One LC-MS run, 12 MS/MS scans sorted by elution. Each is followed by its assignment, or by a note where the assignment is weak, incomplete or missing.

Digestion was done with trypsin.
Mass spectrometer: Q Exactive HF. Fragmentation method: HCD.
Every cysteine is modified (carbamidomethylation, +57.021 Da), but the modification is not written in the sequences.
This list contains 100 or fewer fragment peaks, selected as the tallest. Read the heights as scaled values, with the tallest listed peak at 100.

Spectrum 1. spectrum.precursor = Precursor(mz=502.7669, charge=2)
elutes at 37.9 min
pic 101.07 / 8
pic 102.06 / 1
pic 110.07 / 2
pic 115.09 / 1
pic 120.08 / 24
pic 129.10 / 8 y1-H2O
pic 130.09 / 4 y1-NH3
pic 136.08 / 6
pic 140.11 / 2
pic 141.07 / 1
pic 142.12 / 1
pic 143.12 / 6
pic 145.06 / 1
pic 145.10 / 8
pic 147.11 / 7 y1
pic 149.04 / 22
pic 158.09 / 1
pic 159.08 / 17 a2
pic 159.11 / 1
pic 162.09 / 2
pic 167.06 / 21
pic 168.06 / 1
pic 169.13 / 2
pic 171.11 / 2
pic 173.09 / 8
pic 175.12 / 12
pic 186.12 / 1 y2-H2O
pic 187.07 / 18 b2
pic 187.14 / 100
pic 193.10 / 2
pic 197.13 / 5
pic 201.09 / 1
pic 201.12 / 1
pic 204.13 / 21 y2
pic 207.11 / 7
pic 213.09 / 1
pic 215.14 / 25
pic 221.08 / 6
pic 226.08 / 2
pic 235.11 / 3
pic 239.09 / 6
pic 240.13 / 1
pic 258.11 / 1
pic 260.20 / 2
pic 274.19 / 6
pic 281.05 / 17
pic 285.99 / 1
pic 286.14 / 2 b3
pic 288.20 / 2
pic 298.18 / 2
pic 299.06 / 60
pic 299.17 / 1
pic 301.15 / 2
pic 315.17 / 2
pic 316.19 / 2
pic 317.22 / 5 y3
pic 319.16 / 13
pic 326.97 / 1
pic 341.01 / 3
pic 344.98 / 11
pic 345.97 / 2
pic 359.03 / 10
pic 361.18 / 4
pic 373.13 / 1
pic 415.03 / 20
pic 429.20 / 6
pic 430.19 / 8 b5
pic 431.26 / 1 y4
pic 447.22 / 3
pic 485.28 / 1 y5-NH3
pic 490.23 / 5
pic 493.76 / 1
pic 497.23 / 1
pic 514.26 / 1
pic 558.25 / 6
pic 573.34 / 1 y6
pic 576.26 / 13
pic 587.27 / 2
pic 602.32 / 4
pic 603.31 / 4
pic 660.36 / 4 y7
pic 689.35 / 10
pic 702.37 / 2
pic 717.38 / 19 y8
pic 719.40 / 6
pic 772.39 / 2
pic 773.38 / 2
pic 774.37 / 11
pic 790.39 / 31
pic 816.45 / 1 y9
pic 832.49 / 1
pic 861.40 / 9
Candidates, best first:
1. DAVGSAANLGK with an M+2 precursor: 0.99
Monoisotopic mass: 1001.5142 Da; Matched intensity: 17%; Backbone bonds with an ion: 8 of 10

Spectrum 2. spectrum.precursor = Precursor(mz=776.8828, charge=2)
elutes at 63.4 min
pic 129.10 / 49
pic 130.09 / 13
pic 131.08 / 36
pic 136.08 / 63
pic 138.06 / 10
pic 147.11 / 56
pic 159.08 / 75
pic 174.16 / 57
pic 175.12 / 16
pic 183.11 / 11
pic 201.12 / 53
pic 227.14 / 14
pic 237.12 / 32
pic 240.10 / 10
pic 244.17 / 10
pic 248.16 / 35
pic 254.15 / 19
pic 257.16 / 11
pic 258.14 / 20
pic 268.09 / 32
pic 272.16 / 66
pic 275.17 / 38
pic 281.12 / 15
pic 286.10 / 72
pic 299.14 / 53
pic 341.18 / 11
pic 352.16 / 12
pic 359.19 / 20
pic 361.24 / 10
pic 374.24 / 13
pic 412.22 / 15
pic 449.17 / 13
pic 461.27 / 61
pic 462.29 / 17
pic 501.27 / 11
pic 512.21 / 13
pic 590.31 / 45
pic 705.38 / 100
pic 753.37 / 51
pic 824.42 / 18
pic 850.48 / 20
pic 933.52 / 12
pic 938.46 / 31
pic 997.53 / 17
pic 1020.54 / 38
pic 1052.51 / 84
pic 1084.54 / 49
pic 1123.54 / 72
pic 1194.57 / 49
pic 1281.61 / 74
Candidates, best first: no confident match

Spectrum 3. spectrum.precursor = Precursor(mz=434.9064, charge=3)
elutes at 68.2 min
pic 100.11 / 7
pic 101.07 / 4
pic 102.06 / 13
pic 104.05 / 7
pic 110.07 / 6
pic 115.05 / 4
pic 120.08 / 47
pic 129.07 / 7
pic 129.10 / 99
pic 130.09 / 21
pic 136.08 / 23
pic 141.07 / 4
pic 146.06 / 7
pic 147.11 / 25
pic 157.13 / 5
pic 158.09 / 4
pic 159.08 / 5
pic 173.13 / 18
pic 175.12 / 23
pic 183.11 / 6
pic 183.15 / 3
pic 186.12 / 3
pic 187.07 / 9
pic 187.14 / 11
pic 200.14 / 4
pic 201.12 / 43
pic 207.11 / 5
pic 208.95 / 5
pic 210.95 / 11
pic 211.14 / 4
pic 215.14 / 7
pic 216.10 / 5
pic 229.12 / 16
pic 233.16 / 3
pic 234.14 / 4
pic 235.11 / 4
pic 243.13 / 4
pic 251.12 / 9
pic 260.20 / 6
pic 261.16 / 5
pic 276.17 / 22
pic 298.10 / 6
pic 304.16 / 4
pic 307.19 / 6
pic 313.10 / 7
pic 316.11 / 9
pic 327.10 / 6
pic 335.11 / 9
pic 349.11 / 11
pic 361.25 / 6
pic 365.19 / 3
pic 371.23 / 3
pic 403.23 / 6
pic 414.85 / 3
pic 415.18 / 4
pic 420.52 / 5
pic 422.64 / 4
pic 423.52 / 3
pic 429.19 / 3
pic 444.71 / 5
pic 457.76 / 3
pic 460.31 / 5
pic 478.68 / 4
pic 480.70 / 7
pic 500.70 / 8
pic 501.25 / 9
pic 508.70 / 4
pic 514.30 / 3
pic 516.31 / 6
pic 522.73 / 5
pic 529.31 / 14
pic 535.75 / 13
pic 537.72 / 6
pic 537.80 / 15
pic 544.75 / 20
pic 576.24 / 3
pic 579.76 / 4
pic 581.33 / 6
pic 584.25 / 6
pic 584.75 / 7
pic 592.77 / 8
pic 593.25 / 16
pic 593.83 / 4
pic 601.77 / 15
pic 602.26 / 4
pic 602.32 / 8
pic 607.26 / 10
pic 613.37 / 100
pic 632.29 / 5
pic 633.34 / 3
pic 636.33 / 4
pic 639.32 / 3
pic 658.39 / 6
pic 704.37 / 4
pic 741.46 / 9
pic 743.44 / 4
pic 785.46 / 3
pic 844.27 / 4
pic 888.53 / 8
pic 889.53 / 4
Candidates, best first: none found

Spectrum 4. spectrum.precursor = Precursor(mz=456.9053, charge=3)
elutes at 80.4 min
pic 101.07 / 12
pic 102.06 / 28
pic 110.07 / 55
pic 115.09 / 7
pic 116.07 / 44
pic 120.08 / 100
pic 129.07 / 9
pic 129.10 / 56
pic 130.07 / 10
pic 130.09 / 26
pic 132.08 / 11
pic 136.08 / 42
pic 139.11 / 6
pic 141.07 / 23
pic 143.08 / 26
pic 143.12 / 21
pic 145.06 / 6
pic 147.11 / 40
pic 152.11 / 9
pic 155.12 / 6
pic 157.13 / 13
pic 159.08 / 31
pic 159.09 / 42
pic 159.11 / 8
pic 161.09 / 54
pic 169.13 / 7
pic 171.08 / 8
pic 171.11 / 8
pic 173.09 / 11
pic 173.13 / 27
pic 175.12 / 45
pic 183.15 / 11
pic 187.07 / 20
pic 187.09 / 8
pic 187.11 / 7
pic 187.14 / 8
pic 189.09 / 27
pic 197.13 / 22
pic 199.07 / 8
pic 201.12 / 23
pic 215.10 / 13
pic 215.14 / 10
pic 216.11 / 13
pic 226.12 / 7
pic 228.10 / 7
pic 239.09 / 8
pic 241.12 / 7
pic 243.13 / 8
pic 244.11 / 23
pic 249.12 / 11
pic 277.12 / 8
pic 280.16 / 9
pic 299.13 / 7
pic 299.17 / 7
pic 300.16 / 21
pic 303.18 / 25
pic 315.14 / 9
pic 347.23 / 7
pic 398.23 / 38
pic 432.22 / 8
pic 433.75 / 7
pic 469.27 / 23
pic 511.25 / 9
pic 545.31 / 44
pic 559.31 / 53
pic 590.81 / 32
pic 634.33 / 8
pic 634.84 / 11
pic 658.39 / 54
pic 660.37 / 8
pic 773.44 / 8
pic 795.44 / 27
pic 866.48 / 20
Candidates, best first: no peptide assigned

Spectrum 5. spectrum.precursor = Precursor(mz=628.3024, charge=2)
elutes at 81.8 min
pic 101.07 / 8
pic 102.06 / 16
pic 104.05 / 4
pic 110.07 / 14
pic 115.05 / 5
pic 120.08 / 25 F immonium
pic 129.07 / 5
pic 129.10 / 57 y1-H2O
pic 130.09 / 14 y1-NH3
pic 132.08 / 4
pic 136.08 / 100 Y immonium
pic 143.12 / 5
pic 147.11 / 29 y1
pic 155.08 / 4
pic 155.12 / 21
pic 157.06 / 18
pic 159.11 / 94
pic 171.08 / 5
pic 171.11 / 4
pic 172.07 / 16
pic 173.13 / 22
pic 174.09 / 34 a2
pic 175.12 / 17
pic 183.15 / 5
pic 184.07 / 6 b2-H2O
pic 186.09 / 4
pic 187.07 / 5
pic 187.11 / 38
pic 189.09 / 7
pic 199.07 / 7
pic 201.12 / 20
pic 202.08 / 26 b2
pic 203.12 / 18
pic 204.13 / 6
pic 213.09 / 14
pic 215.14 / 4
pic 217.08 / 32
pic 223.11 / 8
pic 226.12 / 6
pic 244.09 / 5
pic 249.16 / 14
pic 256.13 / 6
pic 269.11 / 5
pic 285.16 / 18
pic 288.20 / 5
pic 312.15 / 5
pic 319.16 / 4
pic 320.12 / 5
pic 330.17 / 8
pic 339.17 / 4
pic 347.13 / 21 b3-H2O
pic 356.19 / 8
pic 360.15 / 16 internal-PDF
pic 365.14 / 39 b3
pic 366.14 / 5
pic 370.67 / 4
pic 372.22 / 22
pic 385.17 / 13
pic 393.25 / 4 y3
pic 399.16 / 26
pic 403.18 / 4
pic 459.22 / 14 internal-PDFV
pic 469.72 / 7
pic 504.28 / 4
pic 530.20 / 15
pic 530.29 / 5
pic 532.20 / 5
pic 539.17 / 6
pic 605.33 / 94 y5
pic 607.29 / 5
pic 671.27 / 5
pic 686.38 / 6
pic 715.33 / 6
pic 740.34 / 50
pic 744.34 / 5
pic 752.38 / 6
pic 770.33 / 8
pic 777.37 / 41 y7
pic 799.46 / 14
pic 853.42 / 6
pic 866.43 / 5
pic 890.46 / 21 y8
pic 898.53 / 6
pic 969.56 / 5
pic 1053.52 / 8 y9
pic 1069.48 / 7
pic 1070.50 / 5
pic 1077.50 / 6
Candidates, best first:
1. NSYLGDPDFVK with an M+1 precursor: 0.99
Monoisotopic mass: 1253.5928 Da; Matched intensity: 41%; Backbone bonds with an ion: 6 of 10

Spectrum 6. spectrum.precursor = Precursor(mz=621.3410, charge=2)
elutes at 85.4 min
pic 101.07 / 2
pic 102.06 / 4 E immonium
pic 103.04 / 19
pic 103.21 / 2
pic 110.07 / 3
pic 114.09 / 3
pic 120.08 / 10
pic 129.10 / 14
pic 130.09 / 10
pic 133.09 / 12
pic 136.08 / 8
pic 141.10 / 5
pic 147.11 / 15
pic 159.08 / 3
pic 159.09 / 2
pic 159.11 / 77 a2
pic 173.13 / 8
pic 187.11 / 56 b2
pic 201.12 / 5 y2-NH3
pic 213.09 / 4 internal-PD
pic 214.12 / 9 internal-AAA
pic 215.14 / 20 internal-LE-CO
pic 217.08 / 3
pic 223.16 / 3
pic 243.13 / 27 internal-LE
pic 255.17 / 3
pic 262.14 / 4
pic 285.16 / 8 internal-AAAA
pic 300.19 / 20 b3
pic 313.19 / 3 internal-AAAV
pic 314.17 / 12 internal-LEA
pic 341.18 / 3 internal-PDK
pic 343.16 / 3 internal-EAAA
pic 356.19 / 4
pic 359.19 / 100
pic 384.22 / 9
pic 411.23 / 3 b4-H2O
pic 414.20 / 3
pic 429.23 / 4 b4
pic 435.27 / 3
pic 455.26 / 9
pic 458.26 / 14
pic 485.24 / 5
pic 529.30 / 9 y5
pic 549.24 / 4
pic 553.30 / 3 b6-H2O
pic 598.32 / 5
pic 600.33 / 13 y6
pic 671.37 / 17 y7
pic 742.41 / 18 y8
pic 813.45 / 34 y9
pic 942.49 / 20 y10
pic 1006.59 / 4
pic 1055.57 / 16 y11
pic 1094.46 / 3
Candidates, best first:
1. SVLEAAAAVPDKA: 0.99
Monoisotopic mass: 1240.6663 Da; Matched intensity: 57%; Backbone bonds with an ion: 7 of 12

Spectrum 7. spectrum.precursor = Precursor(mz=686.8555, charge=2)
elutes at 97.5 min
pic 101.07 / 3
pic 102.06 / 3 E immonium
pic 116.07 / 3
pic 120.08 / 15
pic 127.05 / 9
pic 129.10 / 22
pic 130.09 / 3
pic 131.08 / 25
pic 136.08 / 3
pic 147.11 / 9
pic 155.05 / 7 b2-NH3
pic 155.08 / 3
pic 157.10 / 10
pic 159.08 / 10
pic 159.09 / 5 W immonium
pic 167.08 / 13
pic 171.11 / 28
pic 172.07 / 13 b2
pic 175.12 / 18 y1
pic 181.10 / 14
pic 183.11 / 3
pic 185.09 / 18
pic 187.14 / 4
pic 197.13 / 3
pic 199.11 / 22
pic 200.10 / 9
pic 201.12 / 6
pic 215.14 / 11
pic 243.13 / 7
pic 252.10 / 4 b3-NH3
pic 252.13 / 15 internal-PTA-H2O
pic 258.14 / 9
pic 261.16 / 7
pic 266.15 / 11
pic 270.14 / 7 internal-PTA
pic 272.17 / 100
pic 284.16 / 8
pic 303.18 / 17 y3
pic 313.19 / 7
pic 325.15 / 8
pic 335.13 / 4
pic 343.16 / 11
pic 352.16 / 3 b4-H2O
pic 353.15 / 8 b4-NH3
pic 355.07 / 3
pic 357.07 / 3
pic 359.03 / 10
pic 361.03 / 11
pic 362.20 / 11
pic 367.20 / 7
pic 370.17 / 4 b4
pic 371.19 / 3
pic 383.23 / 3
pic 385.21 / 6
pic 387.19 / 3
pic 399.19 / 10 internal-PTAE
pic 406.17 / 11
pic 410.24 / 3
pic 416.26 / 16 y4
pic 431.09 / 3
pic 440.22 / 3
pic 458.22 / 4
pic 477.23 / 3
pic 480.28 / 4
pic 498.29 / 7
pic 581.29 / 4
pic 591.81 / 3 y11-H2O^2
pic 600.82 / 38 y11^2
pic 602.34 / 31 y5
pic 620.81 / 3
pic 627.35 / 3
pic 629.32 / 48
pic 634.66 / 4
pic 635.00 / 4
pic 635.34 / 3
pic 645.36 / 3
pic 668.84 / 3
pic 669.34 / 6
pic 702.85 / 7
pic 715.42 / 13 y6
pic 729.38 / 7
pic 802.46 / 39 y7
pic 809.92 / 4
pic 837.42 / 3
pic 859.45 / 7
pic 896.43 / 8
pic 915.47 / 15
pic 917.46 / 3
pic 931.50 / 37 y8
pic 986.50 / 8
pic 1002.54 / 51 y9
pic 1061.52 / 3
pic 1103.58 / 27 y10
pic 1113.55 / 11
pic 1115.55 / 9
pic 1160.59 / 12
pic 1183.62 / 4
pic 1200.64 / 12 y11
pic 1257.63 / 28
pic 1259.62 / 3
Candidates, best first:
1. GNPTAESLWLGAR with an M+1 precursor: 0.99
Monoisotopic mass: 1370.6943 Da; Matched intensity: 34%; Backbone bonds with an ion: 10 of 12

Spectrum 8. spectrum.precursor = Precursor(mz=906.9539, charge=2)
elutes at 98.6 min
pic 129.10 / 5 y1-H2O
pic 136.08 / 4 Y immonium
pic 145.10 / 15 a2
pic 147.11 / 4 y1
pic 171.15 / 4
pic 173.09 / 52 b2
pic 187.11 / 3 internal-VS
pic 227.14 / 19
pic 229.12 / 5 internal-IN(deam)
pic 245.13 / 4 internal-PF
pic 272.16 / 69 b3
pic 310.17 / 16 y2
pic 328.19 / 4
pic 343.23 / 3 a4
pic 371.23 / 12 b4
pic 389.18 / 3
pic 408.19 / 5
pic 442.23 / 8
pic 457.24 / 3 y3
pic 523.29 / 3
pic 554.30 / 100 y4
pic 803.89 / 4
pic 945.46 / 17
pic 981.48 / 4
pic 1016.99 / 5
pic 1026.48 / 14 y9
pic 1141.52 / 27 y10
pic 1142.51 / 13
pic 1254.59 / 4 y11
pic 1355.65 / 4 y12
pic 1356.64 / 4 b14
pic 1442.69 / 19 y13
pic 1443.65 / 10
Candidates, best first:
1. TAVVSTIN(deam)GDSNVPFYK: 0.98
Monoisotopic mass: 1811.8941 Da; Matched intensity: 79%; Backbone bonds with an ion: 11 of 16

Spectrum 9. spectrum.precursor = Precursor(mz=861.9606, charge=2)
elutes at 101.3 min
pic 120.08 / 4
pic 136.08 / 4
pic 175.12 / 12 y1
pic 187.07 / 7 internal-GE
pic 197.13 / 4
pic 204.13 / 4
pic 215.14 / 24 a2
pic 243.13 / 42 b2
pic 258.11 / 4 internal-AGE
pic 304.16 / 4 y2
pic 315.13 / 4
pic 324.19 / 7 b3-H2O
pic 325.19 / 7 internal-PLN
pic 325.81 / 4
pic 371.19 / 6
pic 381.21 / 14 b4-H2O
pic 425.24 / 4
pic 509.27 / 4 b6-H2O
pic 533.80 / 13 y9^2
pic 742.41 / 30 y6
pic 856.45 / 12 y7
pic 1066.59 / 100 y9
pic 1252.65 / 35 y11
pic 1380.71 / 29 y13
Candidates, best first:
1. ELVGAGEPLNPEVIER with an M+1 precursor: 0.99
Monoisotopic mass: 1720.8996 Da; Matched intensity: 91%; Backbone bonds with an ion: 8 of 15

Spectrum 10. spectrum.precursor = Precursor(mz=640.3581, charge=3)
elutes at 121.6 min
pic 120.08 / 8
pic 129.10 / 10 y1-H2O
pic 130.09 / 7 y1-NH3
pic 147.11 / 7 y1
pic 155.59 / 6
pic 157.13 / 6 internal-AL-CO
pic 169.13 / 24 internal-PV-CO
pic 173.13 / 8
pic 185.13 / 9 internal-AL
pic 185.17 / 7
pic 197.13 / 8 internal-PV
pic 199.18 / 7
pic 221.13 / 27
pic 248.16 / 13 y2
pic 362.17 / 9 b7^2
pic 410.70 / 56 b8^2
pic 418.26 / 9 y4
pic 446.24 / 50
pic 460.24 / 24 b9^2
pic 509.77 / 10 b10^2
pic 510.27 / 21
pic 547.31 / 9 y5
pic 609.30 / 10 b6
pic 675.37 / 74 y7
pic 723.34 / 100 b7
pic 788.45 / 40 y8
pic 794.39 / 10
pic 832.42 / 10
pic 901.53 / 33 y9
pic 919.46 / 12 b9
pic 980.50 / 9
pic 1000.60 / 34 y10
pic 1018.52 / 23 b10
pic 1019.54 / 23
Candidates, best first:
1. SQ(deam)AHALNPVVLIGAEGLTK: 0.85
2. SQAHALN(deam)PVVLIGAEGLTK: 0.10
The site of the modification is ambiguous.
Monoisotopic mass: 1918.0524 Da; Matched intensity: 74%; Backbone bonds with an ion: 11 of 18

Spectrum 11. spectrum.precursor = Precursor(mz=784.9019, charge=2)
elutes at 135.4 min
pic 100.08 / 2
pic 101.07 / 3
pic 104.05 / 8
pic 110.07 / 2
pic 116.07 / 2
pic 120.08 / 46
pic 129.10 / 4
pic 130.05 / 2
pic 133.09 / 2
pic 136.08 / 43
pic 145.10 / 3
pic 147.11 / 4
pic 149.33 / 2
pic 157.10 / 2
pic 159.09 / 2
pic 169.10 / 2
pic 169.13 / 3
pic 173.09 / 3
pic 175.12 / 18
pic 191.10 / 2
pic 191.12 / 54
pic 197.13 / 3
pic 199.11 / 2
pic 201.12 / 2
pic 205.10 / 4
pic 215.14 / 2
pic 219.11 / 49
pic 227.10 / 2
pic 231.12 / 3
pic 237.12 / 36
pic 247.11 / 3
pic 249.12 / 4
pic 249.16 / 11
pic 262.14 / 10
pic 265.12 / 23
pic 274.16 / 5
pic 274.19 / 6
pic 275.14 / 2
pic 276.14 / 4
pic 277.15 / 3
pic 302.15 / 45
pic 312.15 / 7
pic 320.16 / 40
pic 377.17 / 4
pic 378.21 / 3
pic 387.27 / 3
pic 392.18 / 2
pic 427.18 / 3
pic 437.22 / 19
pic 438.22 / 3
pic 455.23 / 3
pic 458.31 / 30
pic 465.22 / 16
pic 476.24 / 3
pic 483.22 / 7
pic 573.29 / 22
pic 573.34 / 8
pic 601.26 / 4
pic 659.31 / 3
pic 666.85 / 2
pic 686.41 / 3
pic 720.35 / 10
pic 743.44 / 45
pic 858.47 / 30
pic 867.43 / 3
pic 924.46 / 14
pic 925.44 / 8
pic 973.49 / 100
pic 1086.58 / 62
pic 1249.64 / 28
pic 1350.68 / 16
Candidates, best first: not identified

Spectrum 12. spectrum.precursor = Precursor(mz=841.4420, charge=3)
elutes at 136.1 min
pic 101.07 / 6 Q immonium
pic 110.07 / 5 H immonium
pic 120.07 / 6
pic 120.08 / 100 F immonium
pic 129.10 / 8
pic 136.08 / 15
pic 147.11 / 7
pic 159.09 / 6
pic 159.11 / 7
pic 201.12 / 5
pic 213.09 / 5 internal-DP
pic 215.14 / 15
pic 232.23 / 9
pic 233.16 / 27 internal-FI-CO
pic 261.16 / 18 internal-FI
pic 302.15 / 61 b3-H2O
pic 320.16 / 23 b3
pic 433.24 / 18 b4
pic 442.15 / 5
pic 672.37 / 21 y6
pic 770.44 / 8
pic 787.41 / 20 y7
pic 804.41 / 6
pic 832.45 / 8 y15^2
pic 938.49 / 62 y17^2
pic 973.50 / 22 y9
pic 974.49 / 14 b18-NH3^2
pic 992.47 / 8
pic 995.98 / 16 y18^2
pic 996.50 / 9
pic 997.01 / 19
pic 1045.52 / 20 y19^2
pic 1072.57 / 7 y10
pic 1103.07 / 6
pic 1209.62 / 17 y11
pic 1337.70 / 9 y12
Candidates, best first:
1. ATFIVDPDNVIQHVSVN(deam)NLNVGR: 0.95
Monoisotopic mass: 2521.2925 Da; Matched intensity: 77%; Backbone bonds with an ion: 11 of 22